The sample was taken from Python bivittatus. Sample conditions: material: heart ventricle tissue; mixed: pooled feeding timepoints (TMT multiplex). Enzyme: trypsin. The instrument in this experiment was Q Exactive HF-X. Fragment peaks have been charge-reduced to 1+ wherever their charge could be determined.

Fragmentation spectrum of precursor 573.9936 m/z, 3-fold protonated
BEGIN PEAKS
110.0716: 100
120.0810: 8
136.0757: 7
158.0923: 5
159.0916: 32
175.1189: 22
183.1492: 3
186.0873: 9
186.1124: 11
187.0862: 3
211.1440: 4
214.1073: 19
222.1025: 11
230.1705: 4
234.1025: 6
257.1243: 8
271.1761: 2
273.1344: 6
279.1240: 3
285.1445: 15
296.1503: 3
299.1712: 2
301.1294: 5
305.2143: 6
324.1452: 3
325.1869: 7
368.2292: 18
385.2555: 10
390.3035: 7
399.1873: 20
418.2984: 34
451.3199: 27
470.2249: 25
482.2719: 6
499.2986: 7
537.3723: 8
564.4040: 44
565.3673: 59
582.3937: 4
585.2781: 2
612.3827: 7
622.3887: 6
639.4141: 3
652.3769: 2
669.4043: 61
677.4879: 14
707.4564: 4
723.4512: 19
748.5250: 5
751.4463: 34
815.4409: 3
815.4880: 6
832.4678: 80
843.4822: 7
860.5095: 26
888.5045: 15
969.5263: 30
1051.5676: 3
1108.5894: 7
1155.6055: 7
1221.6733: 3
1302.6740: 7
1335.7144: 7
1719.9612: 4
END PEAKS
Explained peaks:
175.1189 y1
385.2555 y3
499.2986 y4
612.3827 y5
669.4043 y6
832.4678 y7
969.5263 y8
1155.6055 y9
1302.6740 y10
418.2984 b1
565.3673 b2
751.4463 b3
888.5045 b4
1051.5676 b5
1108.5894 b6
1221.6733 b7
1335.7144 b8
158.0923 y1-17
271.1761 y2-17
368.2292 y3-17
482.2719 y4-17
652.3769 y6-17
815.4409 y7-17
390.3035 a1
537.3723 a2
723.4512 a3
860.5095 a4
1719.9612 p
183.1492 int. PL-28
211.1440 int. PL
273.1344 int. HY-28
296.1503 int. WH-28
301.1294 int. HY
324.1452 int. WH
325.1869 int. LNP
110.0716 Imm-H
120.0810 Imm-F
136.0757 Imm-Y
159.0916 Imm-W
305.2143 cleaved tag
Possible sequences:
#1 (tmtpro)-LFWHYGLNPLR 99%
Modifications: a TMTpro tag on the N-terminus
Molecular formula: C78[13C]7H123N19[15N]2O17
Error: +0.5 ppm
Bond coverage: 9 of 10
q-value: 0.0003
From protein: Prenylcysteine oxidase 1 (PCYOX1, A0A9F2R077)
Organism: Python bivittatus
Residues whose order the peaks leave open: P9-L10